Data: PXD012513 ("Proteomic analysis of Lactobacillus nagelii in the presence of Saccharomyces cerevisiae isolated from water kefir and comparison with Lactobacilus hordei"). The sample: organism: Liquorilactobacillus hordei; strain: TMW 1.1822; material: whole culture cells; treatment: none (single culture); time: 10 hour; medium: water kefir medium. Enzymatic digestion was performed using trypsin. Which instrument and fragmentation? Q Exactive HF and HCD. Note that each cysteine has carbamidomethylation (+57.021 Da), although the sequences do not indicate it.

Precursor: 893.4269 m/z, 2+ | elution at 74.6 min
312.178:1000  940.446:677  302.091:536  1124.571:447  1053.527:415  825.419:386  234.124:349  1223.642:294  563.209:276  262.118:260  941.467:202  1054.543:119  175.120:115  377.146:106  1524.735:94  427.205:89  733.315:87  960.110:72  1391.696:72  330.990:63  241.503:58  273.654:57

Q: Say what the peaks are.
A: 175.120 is y(1) | 234.124 is a(2) | 262.118 is b(2) | 312.178 is y(2) | 377.146 is b(3) | 427.205 is y(3) | 563.209 is b(5) | 733.315 is b(7) | 825.419 is y(7) | 940.446 is y(8) | 1053.527 is y(9) | 1124.571 is y(10) | 1223.642 is y(11) | 1391.696 is y(13)-H2O | 1524.735 is y(14)

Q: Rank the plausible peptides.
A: NFDGEVALN[Deamidated]GEVLDHR
Certainty: secure